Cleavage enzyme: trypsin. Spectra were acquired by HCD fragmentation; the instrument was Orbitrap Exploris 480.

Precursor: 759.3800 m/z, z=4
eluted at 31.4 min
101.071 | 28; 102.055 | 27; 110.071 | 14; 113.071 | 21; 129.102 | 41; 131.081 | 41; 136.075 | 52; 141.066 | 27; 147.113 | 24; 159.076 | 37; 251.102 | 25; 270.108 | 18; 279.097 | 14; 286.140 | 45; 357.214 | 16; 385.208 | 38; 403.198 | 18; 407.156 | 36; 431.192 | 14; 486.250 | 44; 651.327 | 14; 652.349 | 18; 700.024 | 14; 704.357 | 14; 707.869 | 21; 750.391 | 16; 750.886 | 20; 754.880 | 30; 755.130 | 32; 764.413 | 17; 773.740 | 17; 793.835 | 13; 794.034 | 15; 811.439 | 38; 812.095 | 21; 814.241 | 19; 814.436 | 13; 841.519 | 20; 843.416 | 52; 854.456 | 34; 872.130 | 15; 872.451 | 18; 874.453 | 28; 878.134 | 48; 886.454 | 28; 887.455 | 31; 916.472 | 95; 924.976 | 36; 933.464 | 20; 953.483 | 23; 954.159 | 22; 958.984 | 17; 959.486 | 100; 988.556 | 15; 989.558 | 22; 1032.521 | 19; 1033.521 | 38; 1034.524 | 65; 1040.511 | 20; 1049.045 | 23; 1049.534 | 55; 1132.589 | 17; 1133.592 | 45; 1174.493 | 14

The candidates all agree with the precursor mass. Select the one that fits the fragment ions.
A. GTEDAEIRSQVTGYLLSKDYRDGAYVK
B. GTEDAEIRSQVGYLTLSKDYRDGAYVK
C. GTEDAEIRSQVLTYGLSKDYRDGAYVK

Result: A, GTEDAEIRSQVTGYLLSKDYRDGAYVK. Counting the matched b and y ions gives 15 for A, 13 for B and 13 for C.

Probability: 90%
Interpreted peaks: imm Q at 101.07, imm E at 102.06, y1-H2O at 129.10, a2 at 131.08, imm Y at 136.08, b2-H2O at 141.07, y1 at 147.11, b2 at 159.08, DY-CO internal at 251.10, b3-H2O at 270.11, DY internal at 279.10, DGAY internal at 407.16, y8++ at 486.25, y11++ at 651.33, y12++ at 707.87, parent-H2O++++ at 754.88, parent-NH3++++ at 755.13, y13++ at 764.41, y20+++ at 773.74, y21+++ at 811.44, y22+++ at 854.46, y15++ at 874.45, y23+++ at 878.13, y24+++ at 916.47, y16++ at 924.98, y8-H2O at 953.48, y25+++ at 959.49, b19++ at 1032.52